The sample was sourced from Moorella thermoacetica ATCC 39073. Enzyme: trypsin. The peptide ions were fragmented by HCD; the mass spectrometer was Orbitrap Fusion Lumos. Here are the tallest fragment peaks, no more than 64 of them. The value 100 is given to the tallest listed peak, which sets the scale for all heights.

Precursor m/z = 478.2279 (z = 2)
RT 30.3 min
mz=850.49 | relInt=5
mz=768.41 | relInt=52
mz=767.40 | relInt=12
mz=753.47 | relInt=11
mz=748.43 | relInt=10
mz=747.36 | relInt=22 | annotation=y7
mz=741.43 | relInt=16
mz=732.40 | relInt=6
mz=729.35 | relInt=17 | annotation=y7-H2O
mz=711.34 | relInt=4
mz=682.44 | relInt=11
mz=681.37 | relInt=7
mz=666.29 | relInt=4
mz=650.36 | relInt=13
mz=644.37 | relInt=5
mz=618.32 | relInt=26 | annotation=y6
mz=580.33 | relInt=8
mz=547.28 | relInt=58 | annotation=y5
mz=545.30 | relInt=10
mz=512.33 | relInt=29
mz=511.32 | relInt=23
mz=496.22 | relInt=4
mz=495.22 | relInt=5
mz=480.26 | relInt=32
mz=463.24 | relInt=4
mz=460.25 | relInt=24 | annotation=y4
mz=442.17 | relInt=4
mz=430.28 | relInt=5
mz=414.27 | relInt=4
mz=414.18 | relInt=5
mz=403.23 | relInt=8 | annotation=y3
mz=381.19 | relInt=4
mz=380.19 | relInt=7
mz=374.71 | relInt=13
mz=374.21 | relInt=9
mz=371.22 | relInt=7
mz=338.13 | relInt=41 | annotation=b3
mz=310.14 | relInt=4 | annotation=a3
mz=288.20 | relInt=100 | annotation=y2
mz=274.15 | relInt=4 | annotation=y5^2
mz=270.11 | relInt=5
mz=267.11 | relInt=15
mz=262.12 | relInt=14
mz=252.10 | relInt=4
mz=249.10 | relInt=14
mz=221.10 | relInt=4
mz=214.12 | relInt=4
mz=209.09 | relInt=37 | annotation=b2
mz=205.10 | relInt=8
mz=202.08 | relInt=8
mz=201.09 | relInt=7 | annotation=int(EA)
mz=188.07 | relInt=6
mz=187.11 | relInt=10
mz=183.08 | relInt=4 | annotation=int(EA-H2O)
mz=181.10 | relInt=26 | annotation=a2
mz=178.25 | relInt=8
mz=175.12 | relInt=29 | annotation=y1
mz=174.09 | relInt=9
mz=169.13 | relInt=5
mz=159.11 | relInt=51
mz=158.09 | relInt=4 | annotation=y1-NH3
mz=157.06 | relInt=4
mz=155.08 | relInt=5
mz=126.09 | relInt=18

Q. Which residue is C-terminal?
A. Arginine, i.e. R.

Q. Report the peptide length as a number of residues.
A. Residues: 9.

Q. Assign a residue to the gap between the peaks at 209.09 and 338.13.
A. The difference is 129.04, which corresponds to glutamate (E), residue mass 129.04.

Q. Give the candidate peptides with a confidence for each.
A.
1. [Gln->pyro-Glu]-QPEASGDIR (confidence 99%)